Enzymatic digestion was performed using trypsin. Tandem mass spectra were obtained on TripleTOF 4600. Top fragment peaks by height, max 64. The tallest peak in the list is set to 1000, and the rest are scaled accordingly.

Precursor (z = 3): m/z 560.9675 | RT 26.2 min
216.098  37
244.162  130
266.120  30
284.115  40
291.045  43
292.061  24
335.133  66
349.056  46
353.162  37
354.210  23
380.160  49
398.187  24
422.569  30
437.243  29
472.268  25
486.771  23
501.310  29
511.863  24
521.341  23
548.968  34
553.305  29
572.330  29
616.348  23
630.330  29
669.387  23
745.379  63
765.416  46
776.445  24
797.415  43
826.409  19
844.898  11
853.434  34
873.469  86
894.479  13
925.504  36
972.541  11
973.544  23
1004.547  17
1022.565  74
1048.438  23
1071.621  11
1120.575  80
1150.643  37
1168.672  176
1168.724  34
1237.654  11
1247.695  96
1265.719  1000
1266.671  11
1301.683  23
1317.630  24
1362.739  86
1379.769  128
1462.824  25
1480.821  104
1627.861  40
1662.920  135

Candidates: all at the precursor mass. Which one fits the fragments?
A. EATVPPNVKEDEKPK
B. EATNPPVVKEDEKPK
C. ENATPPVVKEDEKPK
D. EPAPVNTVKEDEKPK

EATNPPVVKEDEKPK, listed as B. Number of matched b and y ions: 9 for A, 12 for B, 10 for C and 7 for D.

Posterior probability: 99%
Peak identities: 244.162 y2+, 437.243 y7++, 486.771 y8++, 501.310 y4+, 616.348 y5+, 745.379 y6+, 776.445 y14++, 873.469 y7+, 972.541 y8+, 1071.621 y9+, 1150.643 y10-H2O+, 1168.672 y10+, 1247.695 y11-H2O+, 1265.719 y11+, 1362.739 y12-NH3+, 1379.769 y12+, 1462.824 y13-H2O+, 1480.821 y13+